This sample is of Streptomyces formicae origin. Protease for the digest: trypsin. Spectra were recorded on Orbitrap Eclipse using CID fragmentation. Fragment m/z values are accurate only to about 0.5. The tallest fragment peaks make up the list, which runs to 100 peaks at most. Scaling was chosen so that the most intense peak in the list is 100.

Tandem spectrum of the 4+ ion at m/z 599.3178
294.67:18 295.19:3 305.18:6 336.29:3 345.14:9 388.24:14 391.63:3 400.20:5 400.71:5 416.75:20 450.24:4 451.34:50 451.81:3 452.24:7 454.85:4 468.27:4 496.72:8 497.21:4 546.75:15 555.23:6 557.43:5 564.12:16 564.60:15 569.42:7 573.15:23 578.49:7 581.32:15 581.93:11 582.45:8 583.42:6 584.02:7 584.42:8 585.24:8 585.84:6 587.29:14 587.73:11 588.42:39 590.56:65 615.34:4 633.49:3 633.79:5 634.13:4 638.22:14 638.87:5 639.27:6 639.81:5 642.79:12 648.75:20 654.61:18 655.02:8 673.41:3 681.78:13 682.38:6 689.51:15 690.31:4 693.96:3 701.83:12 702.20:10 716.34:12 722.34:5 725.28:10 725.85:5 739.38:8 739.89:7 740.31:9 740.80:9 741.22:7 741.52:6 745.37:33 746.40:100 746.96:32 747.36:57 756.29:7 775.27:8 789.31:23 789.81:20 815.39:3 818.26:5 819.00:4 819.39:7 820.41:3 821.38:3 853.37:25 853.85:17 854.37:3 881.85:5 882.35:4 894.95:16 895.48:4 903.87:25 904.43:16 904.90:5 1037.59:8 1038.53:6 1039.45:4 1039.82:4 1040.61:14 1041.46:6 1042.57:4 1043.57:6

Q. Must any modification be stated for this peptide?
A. Yes (a TMTpro tag on the N-terminus, carbamidomethylation on C5 and a TMTpro tag on K14).

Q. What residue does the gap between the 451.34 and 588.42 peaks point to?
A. The residue matching the gap of 137.08 is histidine (H), residue mass 137.06.

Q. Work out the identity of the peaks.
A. y2^2+ = 294.67; b4^2+ = 416.75; y1 = 451.34; y2 = 588.42; b7^2+ = 638.22; b8^2+ = 681.78; y3 = 689.51; y3 isotope = 690.31; y9^2+ = 701.83; b9-H2O^2+ = 716.34; b9^2+ = 725.28; b10^2+ = 789.31; b11^2+ = 853.37; b12-H2O^2+ = 894.95; b12^2+ = 903.87

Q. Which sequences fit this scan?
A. [TMTpro]-IREEC[Carbamidomethyl]PWSSQQTHK[TMTpro] (99%)

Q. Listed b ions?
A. b4, b7, b8, b9, b10, b11 and b12.

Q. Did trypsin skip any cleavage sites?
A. Missed sites: 1, after R2.

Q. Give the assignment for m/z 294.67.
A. Identity of m/z 294.67: y2^2+ - the last 2 residues (HK), charge 2+.

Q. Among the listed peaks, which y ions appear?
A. y1, y2, y3 and y9.